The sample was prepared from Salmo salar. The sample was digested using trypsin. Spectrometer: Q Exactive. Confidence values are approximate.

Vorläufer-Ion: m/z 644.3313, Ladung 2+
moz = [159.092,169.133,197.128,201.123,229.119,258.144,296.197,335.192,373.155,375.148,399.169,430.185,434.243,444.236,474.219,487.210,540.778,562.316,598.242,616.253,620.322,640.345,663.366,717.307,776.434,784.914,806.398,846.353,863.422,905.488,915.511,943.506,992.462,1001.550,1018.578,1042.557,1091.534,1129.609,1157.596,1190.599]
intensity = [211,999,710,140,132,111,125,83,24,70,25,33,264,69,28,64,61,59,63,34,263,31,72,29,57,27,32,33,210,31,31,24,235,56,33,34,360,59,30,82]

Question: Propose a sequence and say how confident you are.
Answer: PVVEGWWGMVK, probability 0.99

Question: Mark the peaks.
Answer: 159.09 is immonium W; 169.13 is a2+; 197.13 is b2+; 201.12 is internal VE-CO; 229.12 is internal VE; 296.20 is b3+; 375.15 is internal WGM; 430.19 is internal GWW; 434.24 is y4+; 474.22 is internal WGMV; 487.21 is internal GWWG; 620.32 is y5+; 806.40 is y6+; 863.42 is y7+; 992.46 is y8+; 1091.53 is y9+; 1190.60 is y10+

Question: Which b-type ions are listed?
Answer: b2 and b3.